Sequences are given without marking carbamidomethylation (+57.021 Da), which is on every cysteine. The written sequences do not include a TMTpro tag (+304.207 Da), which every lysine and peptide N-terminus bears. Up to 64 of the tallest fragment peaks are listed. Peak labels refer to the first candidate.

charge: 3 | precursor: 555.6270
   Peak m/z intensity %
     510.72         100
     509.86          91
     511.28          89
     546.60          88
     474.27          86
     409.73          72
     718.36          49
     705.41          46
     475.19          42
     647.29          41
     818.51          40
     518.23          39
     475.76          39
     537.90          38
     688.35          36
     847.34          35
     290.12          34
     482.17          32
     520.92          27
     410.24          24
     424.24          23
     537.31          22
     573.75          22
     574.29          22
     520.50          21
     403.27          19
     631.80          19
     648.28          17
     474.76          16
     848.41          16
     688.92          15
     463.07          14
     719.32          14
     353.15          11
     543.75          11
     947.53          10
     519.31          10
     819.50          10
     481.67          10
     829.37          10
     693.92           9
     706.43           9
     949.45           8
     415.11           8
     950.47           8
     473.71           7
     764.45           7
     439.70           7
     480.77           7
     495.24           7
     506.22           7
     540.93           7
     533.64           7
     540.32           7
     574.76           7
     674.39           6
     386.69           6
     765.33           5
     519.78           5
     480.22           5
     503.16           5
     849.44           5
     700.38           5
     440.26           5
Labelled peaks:
- 290.12: y(2)
- 403.27: y(3)
- 518.23: y(4)
- 647.29: y(5)
- 718.36: y(6)
- 847.34: y(7)
- 424.24: y(7) 2+
- 480.77: y(8) 2+
- 573.75: y(10) 2+
- 705.41: b(4)
- 818.51: b(5)
- 947.53: b(6)
- 474.27: b(6) 2+
- 509.86: b(7) 2+
- 631.80: b(9) 2+
- 688.35: b(10) 2+
- 700.38: y(6)-H2O
- 829.37: y(7)-H2O
- 648.28: y(5) iso1
- 706.43: b(4) iso1
- 719.32: y(6) iso1
- 819.50: b(5) iso1
- 848.41: y(7) iso1
Peptide: TLDAIEAEDLDR
Estimated confidence: 0.99
Mods: only the fixed ones | Molecular formula: C64[13C]7H118N16[15N]2O27 | Calculated monoisotopic mass: 1663.8589 Da | Precursor mass error: +0.1 ppm | Explained intensity: 45% | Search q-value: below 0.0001 | Species: Streptomyces formicae | Order not shown by the fragments: T1-L2, D3-A4, D11-R12

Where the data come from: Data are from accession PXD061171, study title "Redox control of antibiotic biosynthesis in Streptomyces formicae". The sample was taken from Streptomyces formicae. Sample conditions: material: whole-cell biomass; medium: SFM agar; time: 5 days growth. enzyme=trypsin. Acquisition: CID on Orbitrap Eclipse. Fragment tolerance: 0.5 m/z.